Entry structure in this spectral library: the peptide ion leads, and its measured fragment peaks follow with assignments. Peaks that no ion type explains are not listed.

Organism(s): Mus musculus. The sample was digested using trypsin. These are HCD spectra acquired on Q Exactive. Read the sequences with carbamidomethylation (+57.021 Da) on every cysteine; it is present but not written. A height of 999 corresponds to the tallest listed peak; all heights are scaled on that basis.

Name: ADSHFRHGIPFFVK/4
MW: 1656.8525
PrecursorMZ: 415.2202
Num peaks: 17
120.081 718 imm(F)
129.103 668 y1-H2O
130.087 538 y1-NH3
147.113 694 y1
159.077 55 a2
228.171 95 y2-H2O
246.182 254 y2
319.190 461 y5^2
392.198 360 int(PFF)
393.250 348 y3
445.705 174 b8-H2O^2
454.711 999 b8^2
511.253 624 b9^2
529.614 115 y13^3
540.323 265 y4
637.373 395 y5
908.412 125 b8
How sure: 99%

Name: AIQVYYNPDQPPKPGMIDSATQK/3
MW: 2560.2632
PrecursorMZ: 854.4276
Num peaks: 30
185.129 291 b2
200.141 141 int(QV-CO)
226.155 47 int(PK)
228.134 96 int(QV)
242.150 70 int(IQ)
313.188 999 b3
323.209 189 int(PPK)
327.130 60 int(NPD)
341.147 193 int(PDQ)
376.222 49 y3
391.198 64 int(QVY)
412.255 303 b4
441.176 92 int(YYN)
534.289 179 y5
575.323 51 b5
685.360 500 y13^2
740.387 69 y14-H2O^2
740.879 234 y14-NH3^2
749.390 57 y14^2
762.404 46 y7
846.426 49 y16-H2O^2
903.446 54 y17-H2O^2
912.448 374 y17^2
993.984 373 y18^2
1047.517 400 y10
1075.520 737 y19^2
1125.055 581 y20^2
1180.574 82 y21-NH3^2
1369.712 548 y13
1480.748 73 y14-NH3
How sure: 99%